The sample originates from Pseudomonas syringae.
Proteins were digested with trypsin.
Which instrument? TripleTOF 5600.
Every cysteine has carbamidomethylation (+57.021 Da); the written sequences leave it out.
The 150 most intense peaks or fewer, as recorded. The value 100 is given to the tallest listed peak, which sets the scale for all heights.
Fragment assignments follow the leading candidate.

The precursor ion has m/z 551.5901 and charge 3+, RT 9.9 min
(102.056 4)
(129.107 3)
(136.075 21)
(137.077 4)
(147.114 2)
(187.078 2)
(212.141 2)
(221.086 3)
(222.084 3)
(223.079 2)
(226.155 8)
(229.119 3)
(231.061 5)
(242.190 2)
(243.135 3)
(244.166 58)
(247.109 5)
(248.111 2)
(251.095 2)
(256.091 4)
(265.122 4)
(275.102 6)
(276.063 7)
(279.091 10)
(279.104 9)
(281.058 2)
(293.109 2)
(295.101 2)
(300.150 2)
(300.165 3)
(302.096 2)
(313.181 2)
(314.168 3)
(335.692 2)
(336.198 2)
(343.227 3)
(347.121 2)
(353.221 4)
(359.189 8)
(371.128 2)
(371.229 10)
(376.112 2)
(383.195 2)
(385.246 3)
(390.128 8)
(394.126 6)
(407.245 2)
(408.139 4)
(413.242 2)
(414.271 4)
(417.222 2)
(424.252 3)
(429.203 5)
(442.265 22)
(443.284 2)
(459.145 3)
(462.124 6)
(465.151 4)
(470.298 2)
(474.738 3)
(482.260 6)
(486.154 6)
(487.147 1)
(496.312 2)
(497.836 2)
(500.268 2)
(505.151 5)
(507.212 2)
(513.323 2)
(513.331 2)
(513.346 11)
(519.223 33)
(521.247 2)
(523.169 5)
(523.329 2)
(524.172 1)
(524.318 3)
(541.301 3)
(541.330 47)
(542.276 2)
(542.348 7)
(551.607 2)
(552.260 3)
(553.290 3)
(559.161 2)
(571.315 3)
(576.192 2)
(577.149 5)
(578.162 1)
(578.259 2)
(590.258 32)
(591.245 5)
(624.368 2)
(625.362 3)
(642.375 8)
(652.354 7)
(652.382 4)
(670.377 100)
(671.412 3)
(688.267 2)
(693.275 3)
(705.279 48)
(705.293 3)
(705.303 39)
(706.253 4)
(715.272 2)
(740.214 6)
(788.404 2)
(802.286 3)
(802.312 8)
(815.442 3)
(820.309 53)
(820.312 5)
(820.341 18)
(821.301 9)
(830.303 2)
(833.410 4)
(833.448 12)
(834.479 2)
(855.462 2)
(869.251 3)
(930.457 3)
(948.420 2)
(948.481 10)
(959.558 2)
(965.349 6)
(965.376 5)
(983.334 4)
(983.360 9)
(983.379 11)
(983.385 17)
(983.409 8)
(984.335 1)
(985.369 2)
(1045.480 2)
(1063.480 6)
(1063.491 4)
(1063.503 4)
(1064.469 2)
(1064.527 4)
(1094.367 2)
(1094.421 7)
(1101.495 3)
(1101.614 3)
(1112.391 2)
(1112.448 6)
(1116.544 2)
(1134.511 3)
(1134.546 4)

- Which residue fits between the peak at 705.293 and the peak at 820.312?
  The interval measures 115.019 and matches aspartate (D), residue mass 115.027.

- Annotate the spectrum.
  102.056 -> imm. E, 136.075 -> imm. Y, 137.077 -> imm. Y+i, 147.114 -> y1, 226.155 -> y2-H2O, 229.119 -> internal VE, 231.061 -> internal DD, 242.190 -> b2, 243.135 -> internal LE, 244.166 -> y2, 276.063 -> internal CD, 302.096 -> internal DDA, 335.692 -> b6²⁺, 353.221 -> b3-H2O, 359.189 -> y3, 371.229 -> b3, 390.128 -> internal EYD-H2O, 394.126 -> internal YDD, 408.139 -> internal EYD, 413.242 -> internal LEAV, 414.271 -> a4, 417.222 -> b7²⁺, 424.252 -> b4-H2O, 442.265 -> b4, 474.738 -> b8²⁺, 507.212 -> internal VEYD, 519.223 -> y4, 523.169 -> internal EYDD, 523.329 -> b5-H2O, 524.172 -> internal EYDD+i, 524.318 -> b5-NH3, 541.330 -> b5, 590.258 -> y5, 670.377 -> b6, 688.267 -> y6-NH3, 705.293 -> y6, 705.303 -> b12²⁺, 802.312 -> y7-H2O, 815.442 -> b7-H2O, 820.312 -> y7, 833.448 -> b7, 930.457 -> b8-H2O, 948.481 -> b8, 965.376 -> y8-H2O, 983.379 -> y8, 1045.480 -> b9-H2O, 1063.491 -> b9, 1094.421 -> y9-H2O, 1134.546 -> b10

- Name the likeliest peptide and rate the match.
  * KLEAVEYDDACDPK (99%)

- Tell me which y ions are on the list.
  y1, y2, y3, y4, y5, y6, y7 and y8.

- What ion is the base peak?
  m/z 670.377, ion b6, the first 6 residues (KLEAVE), charge 1+.